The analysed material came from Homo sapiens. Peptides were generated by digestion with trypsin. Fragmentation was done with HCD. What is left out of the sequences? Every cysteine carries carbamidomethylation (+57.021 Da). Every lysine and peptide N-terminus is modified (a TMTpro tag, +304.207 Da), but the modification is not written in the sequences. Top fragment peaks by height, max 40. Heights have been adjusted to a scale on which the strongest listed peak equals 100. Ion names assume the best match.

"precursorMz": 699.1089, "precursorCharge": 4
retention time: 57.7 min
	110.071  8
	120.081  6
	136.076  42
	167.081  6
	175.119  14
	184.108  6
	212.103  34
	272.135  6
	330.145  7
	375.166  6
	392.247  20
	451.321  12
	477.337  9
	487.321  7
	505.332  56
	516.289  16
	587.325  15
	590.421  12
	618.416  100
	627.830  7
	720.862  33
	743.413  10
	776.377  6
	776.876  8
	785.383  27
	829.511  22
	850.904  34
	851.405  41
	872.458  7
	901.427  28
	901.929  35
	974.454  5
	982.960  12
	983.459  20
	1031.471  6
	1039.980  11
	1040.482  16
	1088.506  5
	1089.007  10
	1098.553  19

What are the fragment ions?
175.119,y1 +R
516.289,y5
587.325,y6 +A
743.413,y8 +GV
872.458,y9 +E
1098.553,y11 +PE
627.830,y12²⁺ +R
720.862,y14²⁺ +GE
785.383,y15²⁺ +E
850.904,y16²⁺ +M
901.427,y17²⁺ +T
982.960,y18²⁺ +Y
1039.980,y19²⁺ +N
1088.506,y20²⁺ +P
392.247,b1 +S
505.332,b2 +L
618.416,b3 +L
829.511,b5 +PN
272.135,y2-NH3
776.377,y15-H2O²⁺
776.876,y15-NH3²⁺
974.454,y18-NH3²⁺
1031.471,y19-NH3²⁺
487.321,b2-H2O
477.337,a2
590.421,a3
184.108,internal PN-CO
212.103,internal PN
375.166,internal PNY
136.076,imm Y
851.405,y16²⁺+i
901.929,y17²⁺+i
983.459,y18²⁺+i
1040.482,y19²⁺+i
1089.007,y20²⁺+i

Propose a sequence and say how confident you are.
SLLPNYTMEGERPEEGVAGGLNR - 99%

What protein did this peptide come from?
Ribosome quality control complex subunit TCF25 (TCF25, Q9BQ70), residues 616 to 638.

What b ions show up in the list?
b1, b2, b3 and b5.

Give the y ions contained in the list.
y1, y5, y6, y8, y9, y11, y12, y14, y15, y16, y17, y18, y19 and y20.